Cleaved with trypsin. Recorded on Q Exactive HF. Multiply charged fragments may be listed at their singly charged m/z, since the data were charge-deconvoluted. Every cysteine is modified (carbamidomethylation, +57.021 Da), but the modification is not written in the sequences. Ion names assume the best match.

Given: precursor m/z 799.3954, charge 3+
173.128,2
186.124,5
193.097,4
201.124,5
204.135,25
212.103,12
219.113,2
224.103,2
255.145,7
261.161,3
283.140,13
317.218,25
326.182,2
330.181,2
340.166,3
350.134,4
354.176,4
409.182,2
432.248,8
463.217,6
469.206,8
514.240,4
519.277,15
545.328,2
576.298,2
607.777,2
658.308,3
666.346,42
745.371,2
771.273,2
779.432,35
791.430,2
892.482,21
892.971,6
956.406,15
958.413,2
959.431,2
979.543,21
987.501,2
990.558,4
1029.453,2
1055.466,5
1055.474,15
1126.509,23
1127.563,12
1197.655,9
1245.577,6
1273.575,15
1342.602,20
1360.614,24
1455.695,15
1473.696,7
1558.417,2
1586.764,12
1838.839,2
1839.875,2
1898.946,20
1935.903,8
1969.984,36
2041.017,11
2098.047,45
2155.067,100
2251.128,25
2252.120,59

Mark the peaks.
{"y_2+": 204.135, "y_3+": 317.218, "y_4+": 432.248, "y_5+": 519.277, "y_6+": 666.346, "y_7+": 779.432, "y_9+": 979.543, "y_11+": 1197.655, "y_14++": 791.430, "y_17+": 1898.946, "y_18+": 1969.984, "y_19+": 2041.017, "y_20+": 2098.047, "y_21+": 2155.067, "y_22+": 2252.120, "y_2-H2O+": 186.124, "b_3-H2O+": 224.103, "b_6-H2O+": 409.182, "int. SI-CO": 173.128, "int. SI": 201.124, "int. PGG": 212.103, "int. AF": 219.113, "int. LF": 261.161, "int. PGGA": 283.140, "int. FSD": 350.134, "int. PGGAA": 354.176, "int. LFSD": 463.217, "int. PGGAAD": 469.206}

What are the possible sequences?
GSPGGAADSDREVAFSILFSDIGK
Confidence in the match: 0.99

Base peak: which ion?
m/z 2155.067 is y_21+: the last 21 residues (GGAADSDREVAFSILFSDIGK), charge 1+.

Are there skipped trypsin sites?
1 altogether: after R11.